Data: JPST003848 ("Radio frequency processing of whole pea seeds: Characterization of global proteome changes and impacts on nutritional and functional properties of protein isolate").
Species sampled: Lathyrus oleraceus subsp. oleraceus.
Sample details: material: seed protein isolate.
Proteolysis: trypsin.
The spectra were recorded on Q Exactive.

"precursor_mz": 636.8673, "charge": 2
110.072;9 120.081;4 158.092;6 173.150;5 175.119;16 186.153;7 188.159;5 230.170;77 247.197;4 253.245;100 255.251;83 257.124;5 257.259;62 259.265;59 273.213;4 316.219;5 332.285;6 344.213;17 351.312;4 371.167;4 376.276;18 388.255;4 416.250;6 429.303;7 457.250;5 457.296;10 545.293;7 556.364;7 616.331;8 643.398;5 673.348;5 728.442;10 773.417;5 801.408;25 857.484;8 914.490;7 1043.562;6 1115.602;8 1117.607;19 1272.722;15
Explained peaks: y_1 +R = 175.119, y_7 = 728.442, y_8 +E = 857.484, b_1 +[+229.1629]-W = 416.250, b_2 +E = 545.293, b_3 +A = 616.331, b_4 +G = 673.348, b_5 +Q = 801.408, b_6 +I = 914.490, y_1-NH3 = 158.092, a_1 = 388.255, a_5 = 773.417, prec = 1272.722, whole tag = 230.170
Candidates:
1) [+229.1629]-WEAGQILAR - 99%
PTMs: a TMT 6/10/11-plex tag on the N-terminus; Formula: C55[13C]4H94N15[15N]O15; Theoretical neutral mass: 1271.7189 Da; Explained intensity: 30%; Cleavages seen: 7 of 8; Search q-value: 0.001; Order not fixed by the main ion series: L7-A8